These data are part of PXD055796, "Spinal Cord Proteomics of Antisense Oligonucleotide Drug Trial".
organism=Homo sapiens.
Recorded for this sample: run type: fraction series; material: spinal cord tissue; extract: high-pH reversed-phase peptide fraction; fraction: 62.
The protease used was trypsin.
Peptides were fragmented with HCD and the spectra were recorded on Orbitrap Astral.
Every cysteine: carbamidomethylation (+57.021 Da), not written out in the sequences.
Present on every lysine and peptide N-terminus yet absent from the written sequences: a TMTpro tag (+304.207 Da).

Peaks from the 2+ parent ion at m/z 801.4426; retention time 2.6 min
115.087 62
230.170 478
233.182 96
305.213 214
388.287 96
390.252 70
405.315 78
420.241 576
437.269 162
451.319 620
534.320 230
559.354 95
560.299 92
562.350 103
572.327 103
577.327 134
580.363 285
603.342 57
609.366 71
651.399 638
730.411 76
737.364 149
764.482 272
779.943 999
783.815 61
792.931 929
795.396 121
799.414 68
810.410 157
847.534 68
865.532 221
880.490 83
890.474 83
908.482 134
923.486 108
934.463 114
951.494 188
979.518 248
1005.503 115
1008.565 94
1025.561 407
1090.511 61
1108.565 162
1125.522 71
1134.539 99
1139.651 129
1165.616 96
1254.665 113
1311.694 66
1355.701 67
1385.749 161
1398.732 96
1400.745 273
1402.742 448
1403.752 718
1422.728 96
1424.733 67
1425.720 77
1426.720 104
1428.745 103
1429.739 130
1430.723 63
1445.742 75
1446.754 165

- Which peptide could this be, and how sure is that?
  DR[Deamidated]CTLAEK
Est. probability: 90%

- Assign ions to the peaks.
  451.319 [y1]; 580.363 [y2]; 651.399 [y3]; 764.482 [y4]; 865.532 [y5]; 1025.561 [y6]; 420.241 [b1]; 577.327 [b2]; 737.364 [b3]; 951.494 [b5]; 562.350 [y2-H2O]; 1165.616 [y7-NH3]; 560.299 [b2-NH3]; 934.463 [b5-NH3]; 1005.503 [b6-NH3]; 1134.539 [b7-NH3]; 792.931 [prec-NH3++]; 305.213 [tag ion]